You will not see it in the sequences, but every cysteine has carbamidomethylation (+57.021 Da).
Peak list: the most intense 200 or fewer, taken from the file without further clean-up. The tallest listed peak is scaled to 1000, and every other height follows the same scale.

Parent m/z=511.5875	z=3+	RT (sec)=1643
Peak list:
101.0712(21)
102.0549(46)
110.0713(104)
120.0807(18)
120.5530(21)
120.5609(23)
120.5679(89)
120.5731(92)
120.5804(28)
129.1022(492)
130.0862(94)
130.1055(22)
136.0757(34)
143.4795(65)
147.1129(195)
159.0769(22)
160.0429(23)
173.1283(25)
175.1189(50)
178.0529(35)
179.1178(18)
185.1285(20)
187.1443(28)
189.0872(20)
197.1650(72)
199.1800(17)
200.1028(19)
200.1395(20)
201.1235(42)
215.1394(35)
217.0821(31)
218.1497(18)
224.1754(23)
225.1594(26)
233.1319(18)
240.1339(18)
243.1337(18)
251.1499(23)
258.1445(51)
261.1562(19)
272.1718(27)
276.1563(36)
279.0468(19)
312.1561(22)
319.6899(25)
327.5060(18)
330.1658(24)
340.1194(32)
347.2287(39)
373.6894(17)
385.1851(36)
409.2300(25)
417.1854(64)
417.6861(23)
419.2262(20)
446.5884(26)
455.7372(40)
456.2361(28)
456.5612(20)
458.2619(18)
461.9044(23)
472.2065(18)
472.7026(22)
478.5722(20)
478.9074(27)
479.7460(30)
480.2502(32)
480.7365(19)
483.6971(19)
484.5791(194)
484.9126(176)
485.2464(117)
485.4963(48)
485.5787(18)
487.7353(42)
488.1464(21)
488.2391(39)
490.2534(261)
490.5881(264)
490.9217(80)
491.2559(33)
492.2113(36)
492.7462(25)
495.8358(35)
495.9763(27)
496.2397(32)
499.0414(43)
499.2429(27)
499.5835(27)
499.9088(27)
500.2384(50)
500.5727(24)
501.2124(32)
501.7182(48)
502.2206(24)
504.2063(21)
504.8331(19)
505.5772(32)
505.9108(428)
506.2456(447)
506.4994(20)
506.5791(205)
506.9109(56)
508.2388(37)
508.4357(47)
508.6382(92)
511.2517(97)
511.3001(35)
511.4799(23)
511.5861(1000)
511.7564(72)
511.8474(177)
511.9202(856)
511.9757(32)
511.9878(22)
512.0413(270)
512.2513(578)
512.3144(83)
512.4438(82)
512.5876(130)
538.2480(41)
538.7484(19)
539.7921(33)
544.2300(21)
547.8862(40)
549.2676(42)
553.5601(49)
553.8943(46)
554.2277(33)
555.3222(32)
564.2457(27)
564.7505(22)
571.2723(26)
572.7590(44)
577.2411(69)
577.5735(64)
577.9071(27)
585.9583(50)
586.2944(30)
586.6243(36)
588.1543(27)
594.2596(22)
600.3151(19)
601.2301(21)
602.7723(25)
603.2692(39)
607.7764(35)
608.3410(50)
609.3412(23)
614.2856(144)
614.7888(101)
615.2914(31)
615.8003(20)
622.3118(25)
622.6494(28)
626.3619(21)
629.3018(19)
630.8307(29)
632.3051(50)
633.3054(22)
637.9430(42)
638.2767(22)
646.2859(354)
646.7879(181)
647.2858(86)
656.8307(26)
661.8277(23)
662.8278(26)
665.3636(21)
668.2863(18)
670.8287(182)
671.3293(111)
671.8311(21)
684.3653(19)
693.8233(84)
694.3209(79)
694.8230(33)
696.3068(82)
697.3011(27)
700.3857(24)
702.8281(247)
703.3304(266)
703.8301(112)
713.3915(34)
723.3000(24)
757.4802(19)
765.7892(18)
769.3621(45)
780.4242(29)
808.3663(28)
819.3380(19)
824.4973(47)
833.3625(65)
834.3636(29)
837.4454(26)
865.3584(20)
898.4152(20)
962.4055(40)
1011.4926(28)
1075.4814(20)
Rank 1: KLSELEHM(ox)CLEK
Match probability: 99%
Close rivals: none in contention
Chemical formula: C64H109N17O22S2
Mass error: +2.1 ppm
Bonds covered: 11 of 11
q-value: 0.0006
Species: Caenorhabditis elegans
Measured neutral mass: 1531.741 Da
Explained peaks:
imm E 102.0549
imm H 110.0713
y1-H2O 129.1022
y1-NH3 130.0862
y1-H2O 13C 130.1055
y1 147.1129
b2-H2O 224.1754
b2-NH3 225.1594
y2-H2O 258.1445
y2 276.1563
internal LSE-H2O 312.1561
internal LSE 330.1658
y6-CH4SO++ 385.1851
y6++ 417.1854
y6++ 13C 417.6861
b7++ 419.2262
b4 458.2619
y7-H2O++ 472.7026
p-CH4SO+++ 490.2534
p-CH4SO+++ 13C 490.5881
p-CH4SO+++ 13C2 490.9217
p-CH4SO+++ 13C3 491.2559
b8++ 492.7462
p-H2O+++ 505.5772
p-NH3+++ 505.9108
y8-CH4SO++ 506.2456
p+++ 511.5861
p+++ 13C 511.9202
y8++ 538.2480
y8++ 13C 538.7484
y4 549.2676
b9-NH3++ 564.2457
b9-NH3++ 13C 564.7505
b9++ 572.7590
y9-NH3++ 594.2596
y9++ 602.7723
y10-CH4SO++ 614.2856
y10-CH4SO++ 13C 614.7888
y10-CH4SO++ 13C2 615.2914
b10++ 629.3018
y5-CH4SO 632.3051
y5-CH4SO 13C 633.3054
y10++ 646.2859
y10++ 13C 646.7879
y10++ 13C2 647.2858
y11-CH4SO++ 670.8287
y11-CH4SO++ 13C 671.3293
y11-CH4SO++ 13C2 671.8311
b11++ 693.8233
b11++ 13C 694.3209
b11++ 13C2 694.8230
y5 696.3068
b6 700.3857
y11++ 702.8281
y11++ 13C 703.3304
y11++ 13C2 703.8301
y6-CH4SO 769.3621
y6 833.3625
y6 13C 834.3636
b7 837.4454
y7 962.4055
y8-CH4SO 1011.4926
y8 1075.4814

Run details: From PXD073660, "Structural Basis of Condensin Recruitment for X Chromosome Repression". The origin of the sample is Caenorhabditis elegans. Digestion enzyme: trypsin. The instrument used was Orbitrap Ascend.